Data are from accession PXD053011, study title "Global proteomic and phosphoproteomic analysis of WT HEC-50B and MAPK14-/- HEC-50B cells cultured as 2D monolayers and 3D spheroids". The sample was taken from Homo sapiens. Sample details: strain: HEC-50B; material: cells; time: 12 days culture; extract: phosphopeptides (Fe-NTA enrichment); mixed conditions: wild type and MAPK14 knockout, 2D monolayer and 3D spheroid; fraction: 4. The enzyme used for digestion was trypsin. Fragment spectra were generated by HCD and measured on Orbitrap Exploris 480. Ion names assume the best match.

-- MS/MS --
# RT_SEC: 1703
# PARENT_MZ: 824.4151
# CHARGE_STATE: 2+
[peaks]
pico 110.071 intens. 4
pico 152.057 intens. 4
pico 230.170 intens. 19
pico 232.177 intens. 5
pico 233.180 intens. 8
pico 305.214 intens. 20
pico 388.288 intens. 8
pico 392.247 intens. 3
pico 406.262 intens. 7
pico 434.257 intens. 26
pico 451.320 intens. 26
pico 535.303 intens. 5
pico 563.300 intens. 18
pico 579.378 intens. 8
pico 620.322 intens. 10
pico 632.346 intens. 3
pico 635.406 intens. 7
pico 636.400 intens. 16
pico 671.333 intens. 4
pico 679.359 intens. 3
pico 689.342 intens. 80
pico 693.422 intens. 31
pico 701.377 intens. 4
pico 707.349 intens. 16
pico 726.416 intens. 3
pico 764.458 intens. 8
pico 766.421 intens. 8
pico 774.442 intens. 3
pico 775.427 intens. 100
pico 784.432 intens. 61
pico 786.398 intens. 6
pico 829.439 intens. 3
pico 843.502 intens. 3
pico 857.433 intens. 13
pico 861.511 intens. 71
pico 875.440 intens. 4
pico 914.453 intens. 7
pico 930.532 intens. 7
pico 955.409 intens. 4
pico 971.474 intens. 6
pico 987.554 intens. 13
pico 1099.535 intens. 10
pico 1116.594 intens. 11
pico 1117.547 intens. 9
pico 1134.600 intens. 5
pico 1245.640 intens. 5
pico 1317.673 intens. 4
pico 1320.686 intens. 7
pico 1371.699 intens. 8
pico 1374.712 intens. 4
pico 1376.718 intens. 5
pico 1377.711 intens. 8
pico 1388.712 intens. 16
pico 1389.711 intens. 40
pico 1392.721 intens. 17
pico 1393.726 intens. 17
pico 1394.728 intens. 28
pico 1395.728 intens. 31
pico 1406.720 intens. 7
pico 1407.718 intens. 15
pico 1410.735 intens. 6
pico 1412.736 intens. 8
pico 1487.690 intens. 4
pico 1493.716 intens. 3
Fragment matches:
tag ion	305.214
a1	406.262
b1	434.257
y1	451.320
a2	535.303
b2	563.300
y2	579.378
b3	620.322
y3	636.400
b4-98	689.342
y4	693.422
y5	764.458
parent-98^2+	775.427
b5-98	786.398
b6-98	857.433
y6	861.511
b7-98	914.453
y7-98	930.532
b6	955.409
b8-98	971.474
y8-98	987.554
b9-98	1099.535
y9-98	1116.594
Possible peptides:
1. (+304.21)-EEGS(+79.97)PAGGQK(+304.21) (prob. 0.99)
Modified residues: a TMTpro tag on the N-terminus, phosphorylation on S4 and a TMTpro tag on K10
Error: -0.3 ppm
Bond coverage: 9 of 9
From protein: DNA (cytosine-5)-methyltransferase 3A (DNMT3A, Q9Y6K1)
Measured neutral mass: 1646.816 Da
Peptide ends: one end was not made by the enzyme